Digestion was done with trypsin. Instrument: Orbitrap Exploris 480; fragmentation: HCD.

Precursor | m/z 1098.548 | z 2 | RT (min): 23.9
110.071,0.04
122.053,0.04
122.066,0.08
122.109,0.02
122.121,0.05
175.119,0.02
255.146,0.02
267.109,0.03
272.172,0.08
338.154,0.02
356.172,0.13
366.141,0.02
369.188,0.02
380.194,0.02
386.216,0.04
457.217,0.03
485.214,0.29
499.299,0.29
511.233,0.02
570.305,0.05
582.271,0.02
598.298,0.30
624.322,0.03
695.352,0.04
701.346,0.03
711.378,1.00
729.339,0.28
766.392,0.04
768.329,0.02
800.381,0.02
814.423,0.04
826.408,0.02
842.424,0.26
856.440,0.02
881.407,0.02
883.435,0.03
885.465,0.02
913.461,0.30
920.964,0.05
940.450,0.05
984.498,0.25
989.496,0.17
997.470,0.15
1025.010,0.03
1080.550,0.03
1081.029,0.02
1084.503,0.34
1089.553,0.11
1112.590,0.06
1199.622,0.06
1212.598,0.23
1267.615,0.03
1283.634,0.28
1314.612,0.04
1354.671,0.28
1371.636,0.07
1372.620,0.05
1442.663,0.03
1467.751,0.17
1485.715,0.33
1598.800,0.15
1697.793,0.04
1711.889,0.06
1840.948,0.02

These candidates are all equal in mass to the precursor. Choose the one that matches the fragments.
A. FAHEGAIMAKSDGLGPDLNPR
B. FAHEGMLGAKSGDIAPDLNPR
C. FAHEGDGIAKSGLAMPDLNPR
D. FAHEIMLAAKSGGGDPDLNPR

Choice D (FAHEIMLAAKSGGGDPDLNPR).

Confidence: 99%
Ions assigned: {"711.378": "y6", "1084.503": "y11", "1485.715": "b15", "598.298": "b5", "913.461": "b8", "485.214": "b4", "499.299": "y4", "1283.634": "y13", "729.339": "b6", "1354.671": "y14", "842.424": "b7", "984.498": "b9", "1212.598": "y12", "989.496": "y19++", "1467.751": "y15", "997.470": "y10", "1598.800": "y16", "356.172": "b3", "272.172": "y2", "1112.590": "b10", "1711.889": "y17", "1199.622": "b11", "920.964": "y18++", "940.450": "y9", "570.305": "a5", "110.071": "imm H", "1697.793": "b17", "814.423": "a7", "386.216": "y3", "267.109": "internal HE", "457.217": "a4", "883.435": "y8", "1025.010": "y20++", "701.346": "a6", "511.233": "internal HEIM", "255.146": "y2-NH3", "885.465": "a8", "856.440": "y17++", "380.194": "internal HEI", "826.408": "y7", "175.119": "y1", "369.188": "y3-NH3"}